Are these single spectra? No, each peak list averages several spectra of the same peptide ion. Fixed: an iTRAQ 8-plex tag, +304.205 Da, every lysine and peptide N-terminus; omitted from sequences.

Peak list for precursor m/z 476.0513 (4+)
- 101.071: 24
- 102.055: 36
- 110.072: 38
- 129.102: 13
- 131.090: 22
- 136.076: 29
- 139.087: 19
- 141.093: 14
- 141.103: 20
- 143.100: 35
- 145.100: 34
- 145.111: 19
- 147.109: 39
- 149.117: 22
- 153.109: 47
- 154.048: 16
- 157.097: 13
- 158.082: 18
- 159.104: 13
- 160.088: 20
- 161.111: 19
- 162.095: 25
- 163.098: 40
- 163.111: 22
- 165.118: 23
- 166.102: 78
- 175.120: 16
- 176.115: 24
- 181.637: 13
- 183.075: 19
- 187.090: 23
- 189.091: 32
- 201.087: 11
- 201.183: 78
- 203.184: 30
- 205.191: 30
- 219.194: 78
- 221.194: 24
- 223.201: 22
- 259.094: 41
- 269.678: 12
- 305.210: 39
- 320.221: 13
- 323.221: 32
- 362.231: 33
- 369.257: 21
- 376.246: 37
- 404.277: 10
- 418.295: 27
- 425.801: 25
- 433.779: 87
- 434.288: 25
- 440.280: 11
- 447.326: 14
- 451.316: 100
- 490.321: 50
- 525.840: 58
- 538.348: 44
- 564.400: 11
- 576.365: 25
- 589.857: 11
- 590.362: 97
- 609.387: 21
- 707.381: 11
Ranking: {"KEIAEIASK": 0.99}
Molecular formula: C64[13C]21H149N20[15N]3O24
Matched intensity: 30%
Protein match: Uncharacterized protein YbjX (ybjX, P75829)
Position in protein: 297-305
Organism: Escherichia coli
Peak labels: 451.316 (y1) | 538.348 (y2) | 269.678 (y2^2) | 609.387 (y3) | 369.257 (b1^2) | 433.779 (b2^2) | 490.321 (b3^2) | 525.840 (b4^2) | 590.362 (b5^2) | 434.288 (y1-NH3) | 102.055 (immonium E) | 305.210 (tag ion)

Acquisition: The sample under study is from Escherichia coli. Spectra were acquired by HCD fragmentation.